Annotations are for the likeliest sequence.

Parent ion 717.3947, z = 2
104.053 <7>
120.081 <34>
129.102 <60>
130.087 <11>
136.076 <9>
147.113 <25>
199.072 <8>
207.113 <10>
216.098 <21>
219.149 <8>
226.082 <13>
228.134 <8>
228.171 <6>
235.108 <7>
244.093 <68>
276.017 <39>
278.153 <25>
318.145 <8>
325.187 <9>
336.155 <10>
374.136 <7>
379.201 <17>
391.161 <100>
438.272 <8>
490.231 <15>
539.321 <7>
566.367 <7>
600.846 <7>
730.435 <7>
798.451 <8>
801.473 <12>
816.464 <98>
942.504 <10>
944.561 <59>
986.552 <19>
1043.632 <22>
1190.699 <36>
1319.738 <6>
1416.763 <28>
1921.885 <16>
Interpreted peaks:
  147.113 y1 +K
  278.153 y2 +M
  379.201 y3 +T
  816.464 y7
  944.561 y8 +K
  1043.632 y9 +V
  1190.699 y10 +F
  1319.738 y11 +E
  244.093 b2 +NE
  391.161 b3 +F
  490.231 b4 +V
  942.504 b8
  129.102 y1-H2O
  130.087 y1-NH3
  798.451 y7-H2O
  226.082 b2-H2O
  374.136 b3-NH3
  216.098 a2
  228.134 int. IN
  228.171 int. VK
  325.187 int. PIN
  438.272 int. PINI
  539.321 int. PINIT
  104.053 imm(M)
  120.081 imm(F)
Candidate: NEFVKPINITMK, 99%
PTMs: none | Monoisotopic mass: 1432.7748 Da | Mass error: +0.0 ppm | Share of listed intensity explained: 78% | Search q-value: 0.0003 | Species: Nematostella vectensis | Residues whose order the peaks leave open: P6-N8

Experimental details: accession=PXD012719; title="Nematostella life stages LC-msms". Material from Nematostella vectensis was analysed. Digestion was done with trypsin. The instrument used was Q Exactive. Where isotope peaks gave a fragment's charge, it was converted to its singly charged m/z.